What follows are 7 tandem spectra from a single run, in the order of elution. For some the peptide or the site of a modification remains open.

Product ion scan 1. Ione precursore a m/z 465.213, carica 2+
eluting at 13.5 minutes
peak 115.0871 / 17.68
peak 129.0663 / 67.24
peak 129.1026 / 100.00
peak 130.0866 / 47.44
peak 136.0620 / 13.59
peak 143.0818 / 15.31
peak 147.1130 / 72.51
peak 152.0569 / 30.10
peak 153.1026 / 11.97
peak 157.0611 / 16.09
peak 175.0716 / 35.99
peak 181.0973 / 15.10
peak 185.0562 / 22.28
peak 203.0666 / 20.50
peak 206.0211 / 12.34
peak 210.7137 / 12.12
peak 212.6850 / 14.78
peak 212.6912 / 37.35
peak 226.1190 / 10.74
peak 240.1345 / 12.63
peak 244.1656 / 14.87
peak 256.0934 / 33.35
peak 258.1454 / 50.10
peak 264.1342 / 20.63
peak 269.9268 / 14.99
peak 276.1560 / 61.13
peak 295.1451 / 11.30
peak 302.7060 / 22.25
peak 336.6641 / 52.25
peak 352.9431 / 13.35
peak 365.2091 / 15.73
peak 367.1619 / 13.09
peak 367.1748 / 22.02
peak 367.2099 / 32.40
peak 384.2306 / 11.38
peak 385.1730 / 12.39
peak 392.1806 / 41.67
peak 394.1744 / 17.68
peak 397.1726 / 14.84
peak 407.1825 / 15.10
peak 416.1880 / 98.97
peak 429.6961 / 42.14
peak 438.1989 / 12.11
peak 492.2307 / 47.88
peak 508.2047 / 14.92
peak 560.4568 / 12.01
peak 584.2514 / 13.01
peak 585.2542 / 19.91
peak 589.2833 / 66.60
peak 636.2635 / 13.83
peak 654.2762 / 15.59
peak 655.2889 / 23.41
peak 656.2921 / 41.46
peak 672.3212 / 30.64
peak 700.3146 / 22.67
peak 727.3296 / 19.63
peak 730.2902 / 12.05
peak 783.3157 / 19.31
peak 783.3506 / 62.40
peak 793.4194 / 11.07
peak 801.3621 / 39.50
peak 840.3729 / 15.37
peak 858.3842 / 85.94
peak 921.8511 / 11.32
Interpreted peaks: 129.1026: y1-H2O; 858.3842: y8; 147.1130: y1; 129.0663: b2; 589.2833: y5; 783.3506: y7-H2O; 276.1560: y2; 336.6641: y6²⁺; 258.1454: y2-H2O; 492.2307: y4; 130.0866: y1-NH3; 429.6961: y8²⁺; 392.1806: y7-H2O²⁺; 801.3621: y7; 672.3212: y6; 655.2889: y6-NH3; 783.3157: b8; 654.2762: b7; 840.3729: y8-H2O; 181.0973: int. T[-18.0106]P; 397.1726: int. ET[-18.0106]PS; 636.2635: b7-H2O; 367.1619: int. GET[-18.0106]P; 438.1989: b5; 153.1026: int. T[-18.0106]P-CO; 295.1451: y5²⁺
Suggested sequence: AGET[-18.0106]PSEEK
P(correct): 90%
Modified residues: dehydration on T4
Elemental formula: C38H60N10O17
Explained intensity: 57%

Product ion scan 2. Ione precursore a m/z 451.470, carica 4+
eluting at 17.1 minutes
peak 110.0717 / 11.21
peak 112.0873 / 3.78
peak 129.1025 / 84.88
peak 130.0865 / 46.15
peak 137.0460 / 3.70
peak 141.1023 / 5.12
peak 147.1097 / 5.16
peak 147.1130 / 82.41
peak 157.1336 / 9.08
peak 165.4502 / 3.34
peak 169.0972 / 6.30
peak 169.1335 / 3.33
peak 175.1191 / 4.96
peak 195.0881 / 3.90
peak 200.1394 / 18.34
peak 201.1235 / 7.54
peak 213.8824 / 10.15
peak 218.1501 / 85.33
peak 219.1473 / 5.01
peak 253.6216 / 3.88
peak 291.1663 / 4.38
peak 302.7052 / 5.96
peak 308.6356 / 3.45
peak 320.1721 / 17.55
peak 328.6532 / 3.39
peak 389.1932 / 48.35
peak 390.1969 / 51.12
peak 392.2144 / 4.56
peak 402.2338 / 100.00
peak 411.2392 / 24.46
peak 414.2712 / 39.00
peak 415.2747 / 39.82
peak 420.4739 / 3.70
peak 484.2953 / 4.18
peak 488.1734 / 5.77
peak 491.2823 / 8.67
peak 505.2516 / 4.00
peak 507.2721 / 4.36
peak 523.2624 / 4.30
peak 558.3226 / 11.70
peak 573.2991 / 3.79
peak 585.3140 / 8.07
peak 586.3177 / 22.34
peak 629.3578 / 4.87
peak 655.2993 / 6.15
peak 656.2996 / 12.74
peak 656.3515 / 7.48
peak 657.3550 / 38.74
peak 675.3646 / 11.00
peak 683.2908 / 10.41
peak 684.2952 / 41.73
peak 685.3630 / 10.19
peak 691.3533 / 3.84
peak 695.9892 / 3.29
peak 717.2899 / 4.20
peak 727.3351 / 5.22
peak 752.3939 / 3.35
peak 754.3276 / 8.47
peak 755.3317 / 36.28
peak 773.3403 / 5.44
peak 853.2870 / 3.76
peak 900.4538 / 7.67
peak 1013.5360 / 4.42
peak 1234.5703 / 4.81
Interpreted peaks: 129.1025: y1-H2O; 147.1130: y1; 130.0865: y1-NH3; 656.2996: b12²⁺; 110.0717: immonium H; 685.3630: y7; 491.2823: y5; 900.4538: y9; 392.2144: y4; 1013.5360: y10; 291.1663: y3; 507.2721: y10²⁺; 523.2624: b5-H3PO4; 691.3533: b7-H3PO4
Suggested sequence: KTHSS[+79.9663]PALSQGHVTGSK at M+1
P(correct): 65%
Not ruled out: KTHS[+79.9663]SPALSQGHVTGSK at M+1, probability 25%; KT[+79.9663]HSSPALSQGHVTGSK at M+1, probability 10%

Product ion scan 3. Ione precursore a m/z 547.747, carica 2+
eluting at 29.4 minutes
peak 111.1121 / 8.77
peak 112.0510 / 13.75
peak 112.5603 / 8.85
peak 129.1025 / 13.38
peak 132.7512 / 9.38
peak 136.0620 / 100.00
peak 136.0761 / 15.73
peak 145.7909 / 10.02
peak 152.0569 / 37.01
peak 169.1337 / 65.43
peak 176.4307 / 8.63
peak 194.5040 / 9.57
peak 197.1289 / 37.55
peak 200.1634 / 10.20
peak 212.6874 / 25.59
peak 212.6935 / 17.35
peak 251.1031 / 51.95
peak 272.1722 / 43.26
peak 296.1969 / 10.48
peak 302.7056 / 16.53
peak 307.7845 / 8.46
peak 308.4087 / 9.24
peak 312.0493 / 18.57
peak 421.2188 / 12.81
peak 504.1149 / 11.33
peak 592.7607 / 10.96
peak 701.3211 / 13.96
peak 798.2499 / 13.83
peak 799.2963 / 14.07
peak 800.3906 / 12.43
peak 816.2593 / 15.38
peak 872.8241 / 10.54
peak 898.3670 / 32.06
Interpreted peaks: 169.1337: a2; 272.1722: y2; 197.1289: b2; 898.3670: y8; 799.2963: y7; 701.3211: y7-H3PO4; 800.3906: y8-H3PO4; 296.1969: b3
Suggested sequence: PVVSGDTS[+79.9663]PR
P(correct): 55%
Not ruled out: PVVS[+79.9663]GDTSPR, probability 5%

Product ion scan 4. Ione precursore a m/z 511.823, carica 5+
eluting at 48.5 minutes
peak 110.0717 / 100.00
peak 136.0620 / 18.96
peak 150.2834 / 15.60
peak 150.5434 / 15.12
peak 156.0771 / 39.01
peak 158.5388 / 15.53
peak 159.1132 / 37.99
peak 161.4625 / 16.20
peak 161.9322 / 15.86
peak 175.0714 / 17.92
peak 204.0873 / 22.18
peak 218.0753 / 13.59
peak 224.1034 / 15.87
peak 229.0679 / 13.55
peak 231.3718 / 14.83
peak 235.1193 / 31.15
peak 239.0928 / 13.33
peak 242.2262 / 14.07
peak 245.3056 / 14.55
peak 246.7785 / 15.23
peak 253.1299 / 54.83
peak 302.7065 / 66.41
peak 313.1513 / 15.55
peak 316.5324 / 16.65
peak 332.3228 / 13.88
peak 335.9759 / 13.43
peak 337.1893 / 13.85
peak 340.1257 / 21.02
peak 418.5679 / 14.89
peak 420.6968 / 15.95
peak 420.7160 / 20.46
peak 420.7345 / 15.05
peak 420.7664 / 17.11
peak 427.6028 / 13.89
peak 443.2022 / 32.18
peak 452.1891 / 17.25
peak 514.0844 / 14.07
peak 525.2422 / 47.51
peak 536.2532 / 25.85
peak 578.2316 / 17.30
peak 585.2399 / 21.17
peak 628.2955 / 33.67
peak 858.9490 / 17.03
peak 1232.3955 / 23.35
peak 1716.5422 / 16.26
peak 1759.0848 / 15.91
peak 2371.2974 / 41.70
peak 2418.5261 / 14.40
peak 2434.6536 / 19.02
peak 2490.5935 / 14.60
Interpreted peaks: 110.0717: immonium H; 253.1299: y2; 525.2422: y5; 156.0771: y1; 628.2955: b11²⁺; 443.2022: y9-H3PO4²⁺; 235.1193: y2-H2O; 536.2532: y11-H3PO4²⁺; 585.2399: y11²⁺; 340.1257: b3; 175.0714: a2; 578.2316: b5; 452.1891: int. HQEG; 313.1513: int. SQP; 239.0928: b4²⁺
Suggested sequence: DSHHTLLHQEGMSVGS[+79.9663]PHGSQPH
P(correct): 90%
Modified residues: phosphorylation on S16
Elemental formula: C103H156N35O38PS
Explained intensity: 43%

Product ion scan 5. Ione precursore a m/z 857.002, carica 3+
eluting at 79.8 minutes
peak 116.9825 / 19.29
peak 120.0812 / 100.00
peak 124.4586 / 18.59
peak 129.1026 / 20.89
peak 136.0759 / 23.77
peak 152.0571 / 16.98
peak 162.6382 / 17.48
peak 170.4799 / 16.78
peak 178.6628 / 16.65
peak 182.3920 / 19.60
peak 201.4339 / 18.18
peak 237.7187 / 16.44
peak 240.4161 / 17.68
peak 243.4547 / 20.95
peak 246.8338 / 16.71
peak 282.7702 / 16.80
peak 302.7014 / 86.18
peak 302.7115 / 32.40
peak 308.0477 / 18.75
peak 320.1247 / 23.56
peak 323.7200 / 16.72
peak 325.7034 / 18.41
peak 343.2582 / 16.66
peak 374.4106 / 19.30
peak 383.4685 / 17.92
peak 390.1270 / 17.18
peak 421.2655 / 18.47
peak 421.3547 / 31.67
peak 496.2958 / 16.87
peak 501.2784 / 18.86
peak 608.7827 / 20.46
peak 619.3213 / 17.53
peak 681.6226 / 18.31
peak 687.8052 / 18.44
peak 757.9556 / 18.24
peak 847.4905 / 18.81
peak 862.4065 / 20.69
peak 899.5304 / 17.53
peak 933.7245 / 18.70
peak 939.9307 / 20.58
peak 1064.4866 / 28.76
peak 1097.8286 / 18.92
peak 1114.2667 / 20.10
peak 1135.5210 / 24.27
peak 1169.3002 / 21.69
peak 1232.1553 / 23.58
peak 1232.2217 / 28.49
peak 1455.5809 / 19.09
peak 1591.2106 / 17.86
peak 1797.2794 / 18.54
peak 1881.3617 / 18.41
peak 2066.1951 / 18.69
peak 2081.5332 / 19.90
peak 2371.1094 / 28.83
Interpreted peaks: 120.0812: immonium F; 1064.4866: y9; 1135.5210: y10; 320.1247: b3; 129.1026: y1-H2O; 862.4065: y7; 619.3213: y5
Suggested sequence: FGDTEADSS[+79.9663]NAEEAAMQDHSTFK at M+1
P(correct): 25%
Not ruled out: FGDTEADS[+79.9663]SNAEEAAMQDHSTFK at M+1, probability 25%; FGDT[+79.9663]EADSSNAEEAAMQDHSTFK at M+1, probability 10%

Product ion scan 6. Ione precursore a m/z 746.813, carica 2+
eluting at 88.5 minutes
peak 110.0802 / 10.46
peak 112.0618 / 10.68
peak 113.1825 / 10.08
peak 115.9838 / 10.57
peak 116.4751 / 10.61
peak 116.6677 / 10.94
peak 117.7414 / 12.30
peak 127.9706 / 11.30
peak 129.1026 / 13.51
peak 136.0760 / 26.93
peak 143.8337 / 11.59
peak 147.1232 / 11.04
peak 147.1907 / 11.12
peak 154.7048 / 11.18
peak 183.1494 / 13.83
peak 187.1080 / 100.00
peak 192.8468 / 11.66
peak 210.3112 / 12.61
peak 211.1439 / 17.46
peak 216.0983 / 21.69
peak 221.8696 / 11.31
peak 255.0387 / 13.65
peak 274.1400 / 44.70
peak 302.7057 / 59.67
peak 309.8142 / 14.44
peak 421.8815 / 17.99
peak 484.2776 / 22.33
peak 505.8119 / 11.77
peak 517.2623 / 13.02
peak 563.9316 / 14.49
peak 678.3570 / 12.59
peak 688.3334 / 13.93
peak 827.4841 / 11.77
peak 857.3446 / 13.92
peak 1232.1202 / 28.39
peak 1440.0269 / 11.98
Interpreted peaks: 187.1080: y2; 274.1400: y3; 136.0760: immonium Y; 484.2776: y5
Suggested sequence: SSSVGSSSS[+79.9663]YPISPA
P(correct): 10%
Not ruled out: SSSVGS[+79.9663]SSSYPISPA, probability 10%; SSSVGSS[+79.9663]SSYPISPA, probability 10%; SSSVGSSS[+79.9663]SYPISPA, probability 5%

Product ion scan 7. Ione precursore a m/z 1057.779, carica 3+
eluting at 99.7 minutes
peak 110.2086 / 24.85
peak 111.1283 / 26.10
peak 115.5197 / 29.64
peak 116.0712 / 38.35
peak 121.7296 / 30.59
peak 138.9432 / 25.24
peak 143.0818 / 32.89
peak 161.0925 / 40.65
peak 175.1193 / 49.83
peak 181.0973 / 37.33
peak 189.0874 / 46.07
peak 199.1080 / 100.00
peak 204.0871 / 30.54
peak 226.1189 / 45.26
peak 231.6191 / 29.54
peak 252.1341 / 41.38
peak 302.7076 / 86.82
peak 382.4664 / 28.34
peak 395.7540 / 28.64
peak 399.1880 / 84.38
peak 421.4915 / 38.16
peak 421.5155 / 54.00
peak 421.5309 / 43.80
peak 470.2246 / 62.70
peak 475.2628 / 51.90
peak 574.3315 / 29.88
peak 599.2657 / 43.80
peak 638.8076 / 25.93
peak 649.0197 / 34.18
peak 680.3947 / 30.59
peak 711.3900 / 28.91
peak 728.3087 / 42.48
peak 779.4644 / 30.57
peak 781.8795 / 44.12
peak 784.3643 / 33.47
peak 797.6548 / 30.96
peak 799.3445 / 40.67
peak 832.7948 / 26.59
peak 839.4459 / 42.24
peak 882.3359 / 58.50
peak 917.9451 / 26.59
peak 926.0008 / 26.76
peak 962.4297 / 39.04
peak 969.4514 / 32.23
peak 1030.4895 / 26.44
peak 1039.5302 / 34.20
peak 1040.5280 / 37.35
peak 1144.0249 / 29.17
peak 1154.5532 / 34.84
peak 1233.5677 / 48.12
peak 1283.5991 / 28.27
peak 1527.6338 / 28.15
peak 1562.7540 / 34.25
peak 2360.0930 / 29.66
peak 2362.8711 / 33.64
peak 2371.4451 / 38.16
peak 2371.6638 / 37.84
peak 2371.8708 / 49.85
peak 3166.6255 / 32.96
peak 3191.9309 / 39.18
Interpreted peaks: 475.2628: y4; 175.1193: y1; 189.0874: b2; 781.8795: y15-H3PO4²⁺; 839.4459: y8; 161.0925: a2; 1040.5280: y10 M+1; 1154.5532: y11; 1562.7540: y15-H3PO4; 1039.5302: y10; 574.3315: y5; 711.3900: y6; 1283.5991: y12
Suggested sequence: STPTAEAEEAGIGDT[+79.9663]PS[+79.9663]LEDEAAGHVTQAR at M+1
P(correct): 55%
Not ruled out: STPT[+79.9663]AEAEEAGIGDTPS[+79.9663]LEDEAAGHVTQAR at M+1, probability 20%; ST[+79.9663]PTAEAEEAGIGDTPS[+79.9663]LEDEAAGHVTQAR at M+1, probability 10%; S[+79.9663]TPTAEAEEAGIGDTPS[+79.9663]LEDEAAGHVTQAR at M+1, probability 5%

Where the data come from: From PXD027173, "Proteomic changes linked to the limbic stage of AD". The sample was taken from Homo sapiens. Protein cleavage by trypsin. Spectra from Q Exactive HF, fragmentation method HCD.